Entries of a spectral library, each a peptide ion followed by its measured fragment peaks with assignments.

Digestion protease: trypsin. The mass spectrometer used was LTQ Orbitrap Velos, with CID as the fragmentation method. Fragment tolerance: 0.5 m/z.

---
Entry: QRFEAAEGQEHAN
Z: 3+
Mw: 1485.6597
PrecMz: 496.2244
mz_array: [205.1,233.1,316.8,319.6,328.2,338.3,341.1,343.4,352.3,371.4,375.3,380.4,383.8,391.2,392.8,402.6,404.3,407.9,409.9,416.8,428.3,431.3,436.4,437.1,445.3,446.4,452.3,453.4,463.8,470.1,471.2,478.6,479.3,482.0,484.4,485.1,487.5,488.2,509.5,548.4,561.3,574.0,581.3,598.3,631.4,632.4,633.4,638.3,642.5,650.4,655.3,656.3,676.5,678.0,703.4,704.4,747.4,759.4,760.4,766.4,784.4,785.3,818.5,832.5]
intensity_array: [8,8,16,7,22,15,9,15,40,10,7,30,16,8,33,10,11,23,7,100,24,6,9,10,43,11,7,8,10,32,6,31,19,12,43,16,89,8,16,19,10,16,10,20,16,34,12,9,11,12,89,22,11,35,31,12,7,50,20,8,29,8,8,14]
ion: [null,null,"b5²⁺",null,"y6²⁺",null,"y3",null,"b6²⁺",null,null,null,null,null,"y7²⁺",null,"a3","b7-H2O²⁺",null,"b7²⁺","y8²⁺",null,"b8-H2O²⁺",null,"b8²⁺",null,"y4-H2O",null,"y9²⁺","y4","y4+i",null,null,null,null,null,null,null,"b9²⁺",null,"b4","b10²⁺",null,"y5",null,"b5","b5+i","y6-NH3","b11²⁺",null,"y6","y6+i",null,"b12²⁺","b6","b6+i",null,null,null,"y7-H2O","y7","y7+i",null,"b7"]
Confidence: 90%